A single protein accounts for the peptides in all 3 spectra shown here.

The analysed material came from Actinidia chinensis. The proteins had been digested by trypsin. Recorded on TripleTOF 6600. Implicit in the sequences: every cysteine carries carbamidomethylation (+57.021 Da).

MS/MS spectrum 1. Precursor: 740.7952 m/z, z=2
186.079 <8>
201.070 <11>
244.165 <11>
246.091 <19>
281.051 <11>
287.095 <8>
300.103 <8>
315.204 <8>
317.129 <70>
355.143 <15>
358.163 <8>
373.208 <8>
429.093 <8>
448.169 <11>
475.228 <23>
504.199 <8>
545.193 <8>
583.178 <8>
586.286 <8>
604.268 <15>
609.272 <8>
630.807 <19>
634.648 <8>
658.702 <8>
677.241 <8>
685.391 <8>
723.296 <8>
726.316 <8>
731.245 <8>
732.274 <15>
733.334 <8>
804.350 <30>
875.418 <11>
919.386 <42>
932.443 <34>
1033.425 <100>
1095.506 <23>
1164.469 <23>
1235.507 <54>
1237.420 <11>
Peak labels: 244.165 [y_2]; 315.204 [y_3]; 475.228 [y_4]; 804.350 [y_7]; 919.386 [y_8]; 1033.425 [y_9]; 1164.469 [y_10]; 1235.507 [y_11]; 246.091 [b_2]; 317.129 [b_3]; 448.169 [b_4]; 677.241 [b_6]; 1237.420 [b_11]; 358.163 [y_6-H2O++]; 300.103 [b_3-NH3]; 545.193 [b_5-NH3]; 731.245 [b_7-NH3]
Candidate: MNAMNDAEECAPK (99%)

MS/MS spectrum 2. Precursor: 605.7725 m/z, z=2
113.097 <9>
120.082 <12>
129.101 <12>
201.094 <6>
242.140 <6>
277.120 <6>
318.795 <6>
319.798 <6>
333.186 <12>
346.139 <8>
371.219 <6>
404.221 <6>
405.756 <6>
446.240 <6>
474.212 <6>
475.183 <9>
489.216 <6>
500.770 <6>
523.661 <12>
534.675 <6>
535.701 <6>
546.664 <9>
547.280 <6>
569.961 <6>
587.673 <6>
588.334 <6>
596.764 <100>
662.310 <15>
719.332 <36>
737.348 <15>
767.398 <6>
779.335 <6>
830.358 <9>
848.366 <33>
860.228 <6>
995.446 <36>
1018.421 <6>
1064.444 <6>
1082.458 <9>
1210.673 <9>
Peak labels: 333.186 [y_3]; 404.221 [y_4]; 662.310 [y_6]; 719.332 [y_7]; 848.366 [y_8]; 995.446 [y_9]; 1082.458 [y_10]; 830.358 [y_8-H2O]; 489.216 [y_9-H2O++]; 1064.444 [y_10-H2O]; 346.139 [b_3-NH3]; 475.183 [b_4-NH3]; 1018.421 [b_10-H2O]; 596.764 [precursor-H2O++]; 120.082 [immonium F]
Candidate: QSFEGEEASAR (99%)

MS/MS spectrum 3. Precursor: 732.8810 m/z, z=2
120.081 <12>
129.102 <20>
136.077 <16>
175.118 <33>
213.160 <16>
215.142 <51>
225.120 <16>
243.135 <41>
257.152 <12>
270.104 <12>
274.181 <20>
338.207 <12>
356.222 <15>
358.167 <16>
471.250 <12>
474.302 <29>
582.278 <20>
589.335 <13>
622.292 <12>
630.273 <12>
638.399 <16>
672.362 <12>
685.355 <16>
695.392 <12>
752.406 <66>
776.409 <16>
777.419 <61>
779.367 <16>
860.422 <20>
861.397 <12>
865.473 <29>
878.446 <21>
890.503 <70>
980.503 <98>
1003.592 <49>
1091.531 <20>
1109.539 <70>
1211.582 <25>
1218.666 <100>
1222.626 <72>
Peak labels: 175.118 [y_1]; 474.302 [y_4]; 589.335 [y_5]; 752.406 [y_6]; 865.473 [y_7]; 980.503 [y_8]; 1109.539 [y_9]; 1222.626 [y_10]; 243.135 [b_2]; 356.222 [b_3]; 1091.531 [y_9-H2O]; 225.120 [b_2-H2O]; 338.207 [b_3-H2O]; 582.278 [b_5-H2O]; 215.142 [a_2]; 213.160 [int IV]; 136.077 [immonium Y]
Candidate: ELLEDIYDSIVR (99%)

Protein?
Brefeldin A-inhibited guanine nucleotide-exchange protein like (CEY00_Acc12914, A0A2R6QUJ2).